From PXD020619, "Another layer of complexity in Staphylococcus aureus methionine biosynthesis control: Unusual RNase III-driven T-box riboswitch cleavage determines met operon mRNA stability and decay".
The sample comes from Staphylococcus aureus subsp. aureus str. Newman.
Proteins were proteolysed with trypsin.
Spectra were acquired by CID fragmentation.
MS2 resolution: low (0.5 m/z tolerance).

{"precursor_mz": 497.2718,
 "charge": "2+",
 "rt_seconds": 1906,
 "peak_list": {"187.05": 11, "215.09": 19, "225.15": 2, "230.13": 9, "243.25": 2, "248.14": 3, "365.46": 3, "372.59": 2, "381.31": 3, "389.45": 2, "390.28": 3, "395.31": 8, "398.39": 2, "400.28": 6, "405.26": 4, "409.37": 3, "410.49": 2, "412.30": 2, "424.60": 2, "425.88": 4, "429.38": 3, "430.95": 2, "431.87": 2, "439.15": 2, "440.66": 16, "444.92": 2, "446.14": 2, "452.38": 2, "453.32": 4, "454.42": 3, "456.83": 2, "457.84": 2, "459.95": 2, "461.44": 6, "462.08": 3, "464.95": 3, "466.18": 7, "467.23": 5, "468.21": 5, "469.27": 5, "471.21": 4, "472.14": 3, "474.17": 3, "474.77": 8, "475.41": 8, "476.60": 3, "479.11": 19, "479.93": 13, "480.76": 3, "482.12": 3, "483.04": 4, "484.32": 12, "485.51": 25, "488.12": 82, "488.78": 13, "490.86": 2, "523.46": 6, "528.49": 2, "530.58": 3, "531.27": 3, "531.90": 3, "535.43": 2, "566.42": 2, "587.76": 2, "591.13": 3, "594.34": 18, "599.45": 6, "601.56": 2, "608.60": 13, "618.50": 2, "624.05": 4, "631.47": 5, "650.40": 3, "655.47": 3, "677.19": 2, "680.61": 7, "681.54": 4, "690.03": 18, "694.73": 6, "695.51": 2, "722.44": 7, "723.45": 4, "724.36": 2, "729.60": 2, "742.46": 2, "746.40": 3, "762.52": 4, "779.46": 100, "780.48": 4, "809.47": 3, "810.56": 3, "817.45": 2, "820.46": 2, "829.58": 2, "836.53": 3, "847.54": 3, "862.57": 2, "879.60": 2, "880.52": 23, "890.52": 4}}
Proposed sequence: ITGQAQFTK [high, 99%]
Mods: none | Calculated mass: 992.5291 Da | Precursor mass error: -0.0 ppm | Matched intensity: 48% | Protein: Uncharacterized protein (NWMN_0272, A0A0H3K6Q0) | Protein positions: 3-11 | Neutral mass: 992.529 Da
Annotated peaks: 779.46 is y7+; 488.12 is prec-H2O++; 880.52 is y8+; 215.09 is b2+; 594.34 is y5+; 440.66 is y8++; 187.05 is a2+; 230.13 is y2-H2O+; 395.31 is y3+; 722.44 is y6+; 599.45 is b6+; 400.28 is b4+; 780.48 is y7+ iso1; 453.32 is b5-H2O+; 847.54 is b8+; 248.14 is y2+; 746.40 is b7+